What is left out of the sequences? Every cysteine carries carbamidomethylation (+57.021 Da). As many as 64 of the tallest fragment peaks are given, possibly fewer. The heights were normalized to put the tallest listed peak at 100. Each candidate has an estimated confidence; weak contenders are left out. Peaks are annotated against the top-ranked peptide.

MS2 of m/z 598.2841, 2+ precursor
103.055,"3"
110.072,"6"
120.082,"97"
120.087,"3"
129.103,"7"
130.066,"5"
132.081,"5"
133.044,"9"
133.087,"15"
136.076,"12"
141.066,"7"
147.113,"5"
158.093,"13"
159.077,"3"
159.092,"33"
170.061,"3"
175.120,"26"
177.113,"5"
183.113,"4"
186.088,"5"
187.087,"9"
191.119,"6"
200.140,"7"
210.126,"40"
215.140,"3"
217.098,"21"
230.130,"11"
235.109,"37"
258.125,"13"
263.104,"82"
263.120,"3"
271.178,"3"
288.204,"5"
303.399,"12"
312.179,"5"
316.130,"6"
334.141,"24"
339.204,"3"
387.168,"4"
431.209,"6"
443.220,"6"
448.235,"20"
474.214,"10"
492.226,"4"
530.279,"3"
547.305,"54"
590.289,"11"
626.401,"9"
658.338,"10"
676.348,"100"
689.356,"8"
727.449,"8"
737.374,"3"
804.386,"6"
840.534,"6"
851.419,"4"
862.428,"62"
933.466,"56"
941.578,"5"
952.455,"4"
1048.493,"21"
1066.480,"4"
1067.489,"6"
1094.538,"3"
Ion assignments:
175.120: y1 +R
288.204: y2 +L
448.235: y3 +C
547.305: y4 +V
676.348: y5 +E
862.428: y6 +W
933.466: y7 +A
1048.493: y8 +D
263.104: b2 +FD
334.141: b3 +A
158.093: y1-NH3
271.178: y2-NH3
431.209: y3-NH3
530.279: y4-NH3
658.338: y5-H2O
316.130: b3-H2O
235.109: a2
230.130: int AW-CO
258.125: int AW
387.168: int AWE
120.082: immonium F
133.044: immonium C(cam)
159.092: immonium W
Leading candidate: FDAWEVCLR
Certainty: 0.99
Mass error: +3.7 ppm
Share of listed intensity explained: 70%
Backbone bonds with an ion: 8 of 8
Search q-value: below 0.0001
Taxon: Drosophila melanogaster
Precursor neutral mass: 1194.554 Da
Residues whose order the peaks leave open: none

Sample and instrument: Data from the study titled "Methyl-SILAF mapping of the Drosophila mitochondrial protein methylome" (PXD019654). The sample analysed here came from Drosophila melanogaster. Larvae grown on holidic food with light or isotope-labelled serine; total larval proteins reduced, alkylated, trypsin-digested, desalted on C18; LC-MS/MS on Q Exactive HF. Proteins were digested with trypsin. Fragment ions were generated by HCD.